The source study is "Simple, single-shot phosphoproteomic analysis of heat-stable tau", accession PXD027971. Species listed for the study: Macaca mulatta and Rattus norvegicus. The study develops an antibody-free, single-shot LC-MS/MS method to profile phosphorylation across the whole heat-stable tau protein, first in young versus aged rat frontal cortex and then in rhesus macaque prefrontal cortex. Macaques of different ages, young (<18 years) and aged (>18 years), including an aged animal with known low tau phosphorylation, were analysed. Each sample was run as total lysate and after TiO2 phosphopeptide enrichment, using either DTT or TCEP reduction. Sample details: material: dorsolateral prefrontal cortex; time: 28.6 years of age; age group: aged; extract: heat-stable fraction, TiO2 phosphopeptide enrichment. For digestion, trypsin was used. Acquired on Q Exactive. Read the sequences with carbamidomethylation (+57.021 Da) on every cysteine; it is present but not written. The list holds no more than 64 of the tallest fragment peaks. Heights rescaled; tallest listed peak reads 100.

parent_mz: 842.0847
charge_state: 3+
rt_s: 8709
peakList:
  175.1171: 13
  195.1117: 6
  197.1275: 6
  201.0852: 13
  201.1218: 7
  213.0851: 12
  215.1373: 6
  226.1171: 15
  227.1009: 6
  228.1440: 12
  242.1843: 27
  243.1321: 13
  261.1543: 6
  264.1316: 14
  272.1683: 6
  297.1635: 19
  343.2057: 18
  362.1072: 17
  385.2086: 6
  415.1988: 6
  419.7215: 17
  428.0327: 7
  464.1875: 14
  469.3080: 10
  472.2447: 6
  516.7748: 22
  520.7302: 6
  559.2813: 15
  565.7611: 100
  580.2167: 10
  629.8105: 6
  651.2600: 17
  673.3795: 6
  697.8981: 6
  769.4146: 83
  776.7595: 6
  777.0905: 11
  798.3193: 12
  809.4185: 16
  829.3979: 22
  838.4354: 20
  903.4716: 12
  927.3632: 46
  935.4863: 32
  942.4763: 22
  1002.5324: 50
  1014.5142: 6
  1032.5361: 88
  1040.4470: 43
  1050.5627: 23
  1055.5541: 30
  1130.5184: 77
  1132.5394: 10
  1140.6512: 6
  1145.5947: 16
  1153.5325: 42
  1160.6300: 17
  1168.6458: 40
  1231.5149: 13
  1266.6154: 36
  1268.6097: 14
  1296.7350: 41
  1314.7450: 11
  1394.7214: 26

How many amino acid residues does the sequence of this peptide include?
22 amino acid residues.

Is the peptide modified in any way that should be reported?
Yes; phosphorylation on S3 and phosphorylation on S15.

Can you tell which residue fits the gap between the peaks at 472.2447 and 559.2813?
The separation is 87.0366, consistent with serine (S) at residue mass 87.0320.

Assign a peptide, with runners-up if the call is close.
RAS(ph)GQAFELILKPPS(ph)PISEAPR - 0.99

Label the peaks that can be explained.
y1 = 175.12; PP internal = 195.11; EA internal = 201.09; IS internal = 201.12; EL-CO internal = 215.14; b2 = 228.14; LK internal = 242.18; EL internal = 243.13; y2 = 272.17; b3-H3PO4 = 297.16; y3 = 343.21; PPS(ph) internal = 362.11; y7^2 = 385.21; b8-H3PO4^2 = 415.20; y8-H3PO4^2 = 419.72; b8^2 = 464.19; y4 = 472.24; y10-H3PO4^2 = 516.77; b9^2 = 520.73; y5 = 559.28; y10^2 = 565.76; b5 = 580.22; y11^2 = 629.81; b6 = 651.26; y7 = 769.41; b7 = 798.32; precursor-H3PO4^3 = 809.42; b8-H3PO4 = 829.40; y8-H3PO4 = 838.44; b8 = 927.36; y9-H3PO4 = 935.49; b9-H3PO4 = 942.48; y10-H3PO4 = 1032.54; b9 = 1040.45; b10-H3PO4 = 1055.55; y10 = 1130.52; b10 = 1153.53; y11-H3PO4 = 1160.63; b11-H3PO4 = 1168.65; b11 = 1266.62; b12-H3PO4 = 1296.74; b12 = 1394.72

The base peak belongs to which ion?
That peak, m/z 565.7611, is y10^2: the last 10 residues (PPSPISEAPR), charge 2+.

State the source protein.
Stathmin-2 (Stmn2, P21818, Rattus norvegicus), residues 48 to 69; the same sequence is also encoded elsewhere (other genes: 2).

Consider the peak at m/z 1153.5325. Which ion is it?
That peak, m/z 1153.5325, is b10: the first 10 residues (RASGQAFELI), charge 1+.